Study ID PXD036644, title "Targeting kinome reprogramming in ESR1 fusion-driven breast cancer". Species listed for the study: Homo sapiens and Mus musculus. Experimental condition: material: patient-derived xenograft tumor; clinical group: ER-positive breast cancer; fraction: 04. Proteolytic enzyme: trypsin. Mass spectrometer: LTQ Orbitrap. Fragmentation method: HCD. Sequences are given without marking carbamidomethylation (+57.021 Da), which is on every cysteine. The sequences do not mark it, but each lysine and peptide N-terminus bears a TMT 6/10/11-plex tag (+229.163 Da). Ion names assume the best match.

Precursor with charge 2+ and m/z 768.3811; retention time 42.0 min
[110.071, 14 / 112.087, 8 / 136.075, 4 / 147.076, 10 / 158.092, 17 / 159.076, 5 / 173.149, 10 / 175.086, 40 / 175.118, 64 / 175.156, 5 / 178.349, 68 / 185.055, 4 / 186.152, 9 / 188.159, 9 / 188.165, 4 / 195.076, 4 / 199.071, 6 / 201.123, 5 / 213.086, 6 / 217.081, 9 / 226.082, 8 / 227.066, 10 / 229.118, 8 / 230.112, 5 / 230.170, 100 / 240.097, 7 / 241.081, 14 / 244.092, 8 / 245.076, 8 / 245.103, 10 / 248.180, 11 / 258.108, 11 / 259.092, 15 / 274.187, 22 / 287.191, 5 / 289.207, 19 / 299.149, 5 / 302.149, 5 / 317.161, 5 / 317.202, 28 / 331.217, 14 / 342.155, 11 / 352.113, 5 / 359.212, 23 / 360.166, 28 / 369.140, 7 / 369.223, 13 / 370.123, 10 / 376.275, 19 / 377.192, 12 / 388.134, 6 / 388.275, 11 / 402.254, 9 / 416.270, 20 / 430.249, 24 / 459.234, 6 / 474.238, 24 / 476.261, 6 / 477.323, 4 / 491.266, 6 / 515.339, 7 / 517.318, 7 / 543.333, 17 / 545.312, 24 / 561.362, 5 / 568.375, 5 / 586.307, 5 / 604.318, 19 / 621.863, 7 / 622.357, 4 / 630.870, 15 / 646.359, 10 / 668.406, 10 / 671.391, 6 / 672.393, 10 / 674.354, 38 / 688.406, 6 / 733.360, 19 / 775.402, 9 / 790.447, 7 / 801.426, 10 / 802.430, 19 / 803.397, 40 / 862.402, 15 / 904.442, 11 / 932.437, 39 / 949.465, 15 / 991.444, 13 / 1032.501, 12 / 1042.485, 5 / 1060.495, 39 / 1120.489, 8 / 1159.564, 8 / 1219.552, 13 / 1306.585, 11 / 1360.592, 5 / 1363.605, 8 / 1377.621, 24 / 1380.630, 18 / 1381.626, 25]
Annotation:
- immonium R-NH3, 112.09
- y(1)-NH3, 158.09
- y(1), 175.12
- whole tag, 230.17
- a(1), 289.21
- b(1), 317.20
- y(2)-NH3, 360.17
- EEE-H2O internal, 370.12
- y(2), 377.19
- EEE internal, 388.13
- a(2), 388.28
- b(2), 416.27
- y(3)-NH3, 459.23
- y(3), 476.26
- a(3), 517.32
- b(3), 545.31
- y(4)-H2O, 586.31
- y(4), 604.32
- a(4), 646.36
- b(4), 674.35
- y(5), 733.36
- a(5), 775.40
- b(5), 803.40
- y(6), 862.40
- a(6), 904.44
- b(6), 932.44
- y(7), 991.44
- a(7), 1032.50
- b(7)-H2O, 1042.49
- b(7), 1060.50
- y(8), 1120.49
- b(8), 1159.56
- y(9), 1219.55
Candidate sequences:
  SVEEEEQVW[+15.9949]R 90%
PTMs: oxidation on W9
Theoretical neutral mass: 1534.7466 Da
Explained intensity: 47%
Source protein: Ribosome-binding protein 1 (RRBP1, Q9P2E9)